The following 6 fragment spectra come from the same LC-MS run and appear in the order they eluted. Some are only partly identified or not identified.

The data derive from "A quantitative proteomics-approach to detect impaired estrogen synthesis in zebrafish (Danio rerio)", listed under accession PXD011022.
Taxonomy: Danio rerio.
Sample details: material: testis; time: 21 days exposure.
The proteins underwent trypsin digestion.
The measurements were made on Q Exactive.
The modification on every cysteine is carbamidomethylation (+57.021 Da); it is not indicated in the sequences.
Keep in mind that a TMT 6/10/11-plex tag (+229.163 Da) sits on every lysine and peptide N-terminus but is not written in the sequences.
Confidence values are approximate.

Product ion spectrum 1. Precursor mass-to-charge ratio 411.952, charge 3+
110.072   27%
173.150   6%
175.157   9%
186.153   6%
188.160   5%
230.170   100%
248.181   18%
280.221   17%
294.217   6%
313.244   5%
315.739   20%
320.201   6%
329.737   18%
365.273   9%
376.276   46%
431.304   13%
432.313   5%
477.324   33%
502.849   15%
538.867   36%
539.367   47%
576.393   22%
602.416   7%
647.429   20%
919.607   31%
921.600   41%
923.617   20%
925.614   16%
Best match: unassigned

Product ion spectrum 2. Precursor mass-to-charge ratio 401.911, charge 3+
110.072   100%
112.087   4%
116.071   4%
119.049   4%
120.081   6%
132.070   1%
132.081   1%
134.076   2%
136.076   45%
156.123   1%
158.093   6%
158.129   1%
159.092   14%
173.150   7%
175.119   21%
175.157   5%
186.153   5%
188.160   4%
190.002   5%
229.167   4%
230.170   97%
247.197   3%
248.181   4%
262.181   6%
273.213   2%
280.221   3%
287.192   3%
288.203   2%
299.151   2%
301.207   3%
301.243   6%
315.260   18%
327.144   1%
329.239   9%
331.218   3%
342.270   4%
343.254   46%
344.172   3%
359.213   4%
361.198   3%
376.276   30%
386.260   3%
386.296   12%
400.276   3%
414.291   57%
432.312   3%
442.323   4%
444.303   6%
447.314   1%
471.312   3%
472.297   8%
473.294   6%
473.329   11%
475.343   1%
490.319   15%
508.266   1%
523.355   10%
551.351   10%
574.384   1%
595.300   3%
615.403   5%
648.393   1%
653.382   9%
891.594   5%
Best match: unidentified

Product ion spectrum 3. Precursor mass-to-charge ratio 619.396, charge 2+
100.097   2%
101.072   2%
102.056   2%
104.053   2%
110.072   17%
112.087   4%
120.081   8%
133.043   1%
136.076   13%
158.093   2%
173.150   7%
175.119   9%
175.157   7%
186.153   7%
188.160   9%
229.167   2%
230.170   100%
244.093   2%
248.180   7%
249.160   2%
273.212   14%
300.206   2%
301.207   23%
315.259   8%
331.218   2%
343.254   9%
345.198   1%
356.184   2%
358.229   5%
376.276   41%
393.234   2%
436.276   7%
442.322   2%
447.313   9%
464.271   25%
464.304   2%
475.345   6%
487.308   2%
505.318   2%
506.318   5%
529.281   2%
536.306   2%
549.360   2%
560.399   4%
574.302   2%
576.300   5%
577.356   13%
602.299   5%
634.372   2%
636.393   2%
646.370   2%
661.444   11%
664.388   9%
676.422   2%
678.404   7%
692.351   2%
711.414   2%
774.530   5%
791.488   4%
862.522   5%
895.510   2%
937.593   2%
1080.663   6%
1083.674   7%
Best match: AYITLAK
ID confidence: very likely
Monoisotopic mass: 1236.7848 Da; Backbone bonds with an ion: 6 of 6; Source protein: Acbd7 protein (acbd7, Q4V8S5); Location: 74-80; Species: Danio rerio
Explained peaks:
* 136.076 = imm Y
* 230.170 = cleaved tag
* 273.212 = a(1)
* 301.207 = b(1)
* 376.276 = y(1)
* 436.276 = a(2)
* 447.313 = y(2)
* 464.271 = b(2)
* 549.360 = a(3)
* 560.399 = y(3)
* 577.356 = b(3)
* 661.444 = y(4)
* 678.404 = b(4)
* 774.530 = y(5)
* 791.488 = b(5)
* 862.522 = b(6)
* 937.593 = y(6)

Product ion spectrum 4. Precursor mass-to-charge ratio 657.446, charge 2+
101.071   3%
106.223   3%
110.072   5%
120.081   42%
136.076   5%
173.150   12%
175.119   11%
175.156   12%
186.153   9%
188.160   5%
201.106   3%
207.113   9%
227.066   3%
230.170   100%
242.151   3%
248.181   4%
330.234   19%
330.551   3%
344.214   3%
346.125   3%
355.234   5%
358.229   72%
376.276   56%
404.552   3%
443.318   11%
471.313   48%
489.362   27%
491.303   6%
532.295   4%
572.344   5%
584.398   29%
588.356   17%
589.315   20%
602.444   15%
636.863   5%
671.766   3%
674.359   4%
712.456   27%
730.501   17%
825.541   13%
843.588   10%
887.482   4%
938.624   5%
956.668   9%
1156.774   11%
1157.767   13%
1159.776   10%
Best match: QIIQILK
ID confidence: very likely
Monoisotopic mass: 1312.8848 Da; Backbone bonds with an ion: 6 of 6
Explained peaks:
* 101.071 = imm Q
* 230.170 = cleaved tag
* 242.151 = internal IQ
* 330.234 = a(1)
* 355.234 = internal IIQ
* 358.229 = b(1)
* 376.276 = y(1)
* 443.318 = a(2)
* 471.313 = b(2)
* 489.362 = y(2)
* 584.398 = b(3)
* 602.444 = y(3)
* 712.456 = b(4)
* 730.501 = y(4)
* 825.541 = b(5)
* 843.588 = y(5)
* 938.624 = b(6)
* 956.668 = y(6)

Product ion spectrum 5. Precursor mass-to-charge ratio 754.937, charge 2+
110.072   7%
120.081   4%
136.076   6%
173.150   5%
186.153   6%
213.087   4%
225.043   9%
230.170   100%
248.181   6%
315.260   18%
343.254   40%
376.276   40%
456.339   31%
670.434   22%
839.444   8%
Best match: LLVDFNSDK
ID confidence: very likely
Monoisotopic mass: 1507.8652 Da; Backbone bonds with an ion: 4 of 8; Source protein: Protein-glutamine gamma-glutamyltransferase 2 (tgm2b, Q1ECX3); Location: 657-665; Species: Danio rerio
Explained peaks:
* 120.081 = imm F
* 230.170 = cleaved tag
* 315.260 = a(1)
* 343.254 = b(1)
* 376.276 = y(1)
* 456.339 = b(2)
* 670.434 = b(4)
* 839.444 = y(5)

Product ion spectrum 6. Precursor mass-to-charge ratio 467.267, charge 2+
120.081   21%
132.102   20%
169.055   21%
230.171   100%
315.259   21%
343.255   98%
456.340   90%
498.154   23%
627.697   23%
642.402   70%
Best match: ISGSQGR
ID confidence: toss-up
Explained peaks:
* 230.171 = cleaved tag
* 315.259 = a(1)
* 343.255 = b(1)